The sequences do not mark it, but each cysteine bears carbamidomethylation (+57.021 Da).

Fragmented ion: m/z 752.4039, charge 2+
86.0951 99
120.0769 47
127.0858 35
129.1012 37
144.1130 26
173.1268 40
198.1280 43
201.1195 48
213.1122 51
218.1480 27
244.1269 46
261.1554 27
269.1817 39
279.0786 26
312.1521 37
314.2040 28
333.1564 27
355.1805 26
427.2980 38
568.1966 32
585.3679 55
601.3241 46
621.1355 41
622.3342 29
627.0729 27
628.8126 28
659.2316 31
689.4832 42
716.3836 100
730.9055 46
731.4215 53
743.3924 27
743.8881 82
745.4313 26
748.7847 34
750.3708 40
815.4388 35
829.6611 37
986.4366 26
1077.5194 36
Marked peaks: none made
Proposed sequence: not identified

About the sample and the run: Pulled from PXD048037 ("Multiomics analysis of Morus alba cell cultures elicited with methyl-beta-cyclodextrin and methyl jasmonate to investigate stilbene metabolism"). The sample was prepared from Morus alba. Sample details: material: suspension culture cells; extract: total protein, phenol extraction, tryptic digest. Digested with trypsin. Acquisition: CID on 6550 iFunnel Q-TOF LC/MS.